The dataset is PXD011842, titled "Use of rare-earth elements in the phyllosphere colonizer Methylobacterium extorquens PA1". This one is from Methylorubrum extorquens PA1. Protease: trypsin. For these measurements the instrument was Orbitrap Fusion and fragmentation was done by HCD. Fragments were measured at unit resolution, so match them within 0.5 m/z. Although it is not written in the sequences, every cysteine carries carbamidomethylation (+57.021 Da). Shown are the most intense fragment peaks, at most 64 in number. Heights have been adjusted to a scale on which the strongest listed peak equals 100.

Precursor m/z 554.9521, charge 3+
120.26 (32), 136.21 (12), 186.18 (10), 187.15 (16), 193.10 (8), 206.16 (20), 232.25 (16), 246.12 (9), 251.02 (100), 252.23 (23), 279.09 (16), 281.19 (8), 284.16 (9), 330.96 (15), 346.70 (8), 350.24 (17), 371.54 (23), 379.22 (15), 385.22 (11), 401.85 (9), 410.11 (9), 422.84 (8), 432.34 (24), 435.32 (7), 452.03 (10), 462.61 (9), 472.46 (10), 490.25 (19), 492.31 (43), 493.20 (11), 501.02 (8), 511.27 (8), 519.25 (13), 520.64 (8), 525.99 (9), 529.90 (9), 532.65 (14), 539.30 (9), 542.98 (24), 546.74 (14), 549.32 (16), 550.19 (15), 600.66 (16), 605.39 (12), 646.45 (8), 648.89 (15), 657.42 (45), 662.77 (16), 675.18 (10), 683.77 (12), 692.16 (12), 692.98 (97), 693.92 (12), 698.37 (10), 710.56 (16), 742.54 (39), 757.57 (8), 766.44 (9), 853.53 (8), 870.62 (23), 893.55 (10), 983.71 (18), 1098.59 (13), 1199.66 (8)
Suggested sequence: MFANTDLQHLLFGR
Match confidence: almost certain
Modified residues: none
Elemental formula: C75H115N21O20S
Theoretical neutral mass: 1661.8348 Da
Explained intensity: 54%
Bonds covered: 11 of 13
Organism: Methylorubrum extorquens
Ion assignments: 120.26 immonium F; 232.25 y2; 251.02 a2; 279.09 b2; 350.24 b3; 379.22 y3; 435.32 y7^2; 462.61 y12^3; 492.31 y4 or y8^2; 520.64 b9-H2O^2; 529.90 b9^2; 549.32 precursor-H2O^3; 600.66 y10^2; 605.39 y5; 657.42 y11^2; 692.98 y12^2; 742.54 y6; 757.57 y13-H2O^2; 766.44 y13^2; 853.53 y7-NH3; 870.62 y7; 983.71 y8; 1098.59 y9; 1199.66 y10